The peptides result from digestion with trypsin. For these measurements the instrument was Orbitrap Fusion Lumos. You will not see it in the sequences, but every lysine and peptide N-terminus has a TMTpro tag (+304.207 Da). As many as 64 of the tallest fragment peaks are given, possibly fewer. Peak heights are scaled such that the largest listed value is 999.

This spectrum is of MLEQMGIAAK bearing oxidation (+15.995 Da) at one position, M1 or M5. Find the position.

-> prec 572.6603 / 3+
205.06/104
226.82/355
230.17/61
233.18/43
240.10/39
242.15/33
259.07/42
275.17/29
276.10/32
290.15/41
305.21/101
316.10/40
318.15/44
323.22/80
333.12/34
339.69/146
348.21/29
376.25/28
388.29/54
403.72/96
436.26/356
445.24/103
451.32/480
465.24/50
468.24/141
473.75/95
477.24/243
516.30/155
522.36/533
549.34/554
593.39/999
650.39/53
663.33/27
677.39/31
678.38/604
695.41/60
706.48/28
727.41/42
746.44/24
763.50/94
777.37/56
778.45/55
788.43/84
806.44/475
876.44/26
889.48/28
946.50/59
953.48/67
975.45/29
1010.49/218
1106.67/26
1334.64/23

ion(s): b2 at 549.34, b3 at 678.38 and b4 at 806.44 | fits: M5 | does not fit: M1. M5 is the site: MLEQM[Oxidation]GIAAK.

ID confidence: high, 99%
Peak annotations: 205.06 internal M[Oxidation]G, 242.15 internal GIA, 276.10 internal QM[Oxidation], 305.21 cleaved tag, 318.15 internal M[Oxidation]GI, 333.12 internal QM[Oxidation]G, 436.26 b1, 451.32 y1, 522.36 y2, 549.34 b2, 593.39 y3, 650.39 a3, 678.38 b3, 706.48 y4, 763.50 y5, 778.45 a4, 788.43 b4-H2O, 806.44 b4, 889.48 b5-CH4SO, 946.50 b6-CH4SO, 953.48 b5, 1010.49 b6